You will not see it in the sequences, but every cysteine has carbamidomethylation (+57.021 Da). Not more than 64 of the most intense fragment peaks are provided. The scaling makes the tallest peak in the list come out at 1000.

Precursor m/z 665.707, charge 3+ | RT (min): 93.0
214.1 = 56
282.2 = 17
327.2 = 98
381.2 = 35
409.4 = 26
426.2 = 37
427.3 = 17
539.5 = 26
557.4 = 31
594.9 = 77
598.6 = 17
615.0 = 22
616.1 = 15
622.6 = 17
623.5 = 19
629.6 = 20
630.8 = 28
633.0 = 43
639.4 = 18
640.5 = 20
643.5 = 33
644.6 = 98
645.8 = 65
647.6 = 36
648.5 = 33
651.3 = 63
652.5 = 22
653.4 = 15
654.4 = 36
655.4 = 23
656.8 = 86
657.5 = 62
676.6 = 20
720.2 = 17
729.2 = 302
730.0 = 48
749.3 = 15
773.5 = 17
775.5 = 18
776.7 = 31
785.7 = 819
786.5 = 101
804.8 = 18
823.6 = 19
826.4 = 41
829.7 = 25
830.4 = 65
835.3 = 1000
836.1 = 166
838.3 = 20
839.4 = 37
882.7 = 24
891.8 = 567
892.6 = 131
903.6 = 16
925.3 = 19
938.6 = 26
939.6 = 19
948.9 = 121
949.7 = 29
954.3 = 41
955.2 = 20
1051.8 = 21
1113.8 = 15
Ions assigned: 615.0 [y10 2+]; 729.2 [y12 2+ +ID]; 785.7 [y13 2+ +I]; 835.3 [y14 2+ +V]; 891.8 [y15 2+ +I]; 948.9 [y16 2+ +N]; 214.1 [b2 +VN]; 327.2 [b3 +I]; 426.2 [b4 +V]; 539.5 [b5 +I]; 630.8 [b11 2+]; 830.4 [y7-H2O]
Assignment: VNIVIIDDHQLFREGVK
Match confidence: 0.99
PTMs: none
Elemental formula: C90H147N25O26
Calculated mass: 1994.0949 Da
Matched intensity: 62%
Bond coverage: 7 of 16
Protein match: Transcriptional regulatory protein DegU (degU, P13800)
Position in protein: 4-20

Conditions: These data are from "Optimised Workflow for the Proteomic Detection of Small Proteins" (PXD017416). The sample was prepared from Bacillus subtilis subsp. subtilis str. 168. Sample conditions: strain: 168 trp+; material: cells; extract: Lys-C digest; method: LTQ Orbitrap Elite, CID. Fragmentation by CID. Fragments were measured at unit resolution, so match them within 0.5 m/z.